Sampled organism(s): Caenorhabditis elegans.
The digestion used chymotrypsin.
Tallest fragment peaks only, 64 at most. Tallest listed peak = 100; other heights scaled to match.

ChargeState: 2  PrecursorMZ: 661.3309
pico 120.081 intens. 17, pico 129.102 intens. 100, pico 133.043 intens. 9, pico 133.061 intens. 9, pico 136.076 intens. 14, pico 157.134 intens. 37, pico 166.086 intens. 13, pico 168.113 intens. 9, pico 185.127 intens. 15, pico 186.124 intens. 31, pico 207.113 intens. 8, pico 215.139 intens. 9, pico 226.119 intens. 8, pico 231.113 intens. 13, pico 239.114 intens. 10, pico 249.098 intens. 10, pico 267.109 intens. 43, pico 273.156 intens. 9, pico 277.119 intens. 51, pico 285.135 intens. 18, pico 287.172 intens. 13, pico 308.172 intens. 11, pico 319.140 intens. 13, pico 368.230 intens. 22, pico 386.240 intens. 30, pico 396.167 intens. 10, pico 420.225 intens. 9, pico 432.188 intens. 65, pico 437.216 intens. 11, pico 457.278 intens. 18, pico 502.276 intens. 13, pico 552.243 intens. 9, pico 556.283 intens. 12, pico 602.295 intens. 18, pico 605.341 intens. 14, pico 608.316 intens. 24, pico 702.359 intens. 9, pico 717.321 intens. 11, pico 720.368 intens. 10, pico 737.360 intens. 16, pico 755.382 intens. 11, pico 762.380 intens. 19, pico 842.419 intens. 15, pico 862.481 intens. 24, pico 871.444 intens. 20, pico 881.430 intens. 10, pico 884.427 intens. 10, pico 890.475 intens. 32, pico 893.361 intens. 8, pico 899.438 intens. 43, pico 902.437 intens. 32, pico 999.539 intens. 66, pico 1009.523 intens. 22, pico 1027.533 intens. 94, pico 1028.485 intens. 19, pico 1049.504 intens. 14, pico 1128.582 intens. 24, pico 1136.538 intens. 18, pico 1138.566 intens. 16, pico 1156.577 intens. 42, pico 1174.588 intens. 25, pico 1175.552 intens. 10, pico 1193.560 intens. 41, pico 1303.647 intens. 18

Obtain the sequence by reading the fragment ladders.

The precursor ion (m/z 661.3309, charge 2+) has a neutral mass of 1320.647 Da.

y ladder, starting at 19.018 for water plus a proton, read from the C-terminus:
y1 166.086: +147.068 = F
y3 432.188: +266.102 = a mass that would fit E + H
y5 602.295: +170.107 = a mass that would fit A + V, or G + L/I
y6 717.321: +115.026 = D
y8 902.437: +185.116 = a mass that would fit G + K
y9 1049.504: +147.067 = F
y10 1136.538: +87.034 = S
y11 1193.560: +57.022 = G
Beyond the last y ion, up to the whole peptide (MH+): 128.09 = K

b series | from N-terminus | start H+ (1.007):
b2 186.124: +185.117 = a mass that would fit G + K
b3 273.156: +87.032 = S
b4 420.225: +147.069 = F
b6 605.341: +185.116 = a mass that would fit G + K
b7 720.368: +115.027 = D
b9 890.475: +170.107 = a mass that would fit A + V, or G + L/I
b10 1027.533: +137.058 = H
b11 1156.577: +129.044 = E
(MH+ - H2O) less the final b ion: 147.07 = F

Result: KGSF<185.116>D<170.107>HEF, incomplete where a mass is shown.

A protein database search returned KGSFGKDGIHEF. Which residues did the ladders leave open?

GK weighs 185.116, for the gap of 185.116.
GI weighs 170.106, for the gap of 170.107.
Peptide mass: 1320.646 Da (calculated).

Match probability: 0.99
What each peak is:
immonium F 120.081
y1 166.086
b2-H2O 168.113
b2 186.124
internal HE-CO 239.114
internal HE-H2O 249.098
internal HE 267.109
b3 273.156
y2-H2O 277.119
internal GIH 308.172
b4 420.225
y3 432.188
internal GIHE 437.216
y5 602.295
b6 605.341
b7-H2O 702.359
y6 717.321
b7 720.368
a9 862.481
y8-H2O 884.427
b9 890.475
y8 902.437
a10 999.539
b10-H2O 1009.523
b10 1027.533
y9 1049.504
a11 1128.582
y10 1136.538
b11-H2O 1138.566
b11 1156.577
y11-H2O 1175.552
y11 1193.560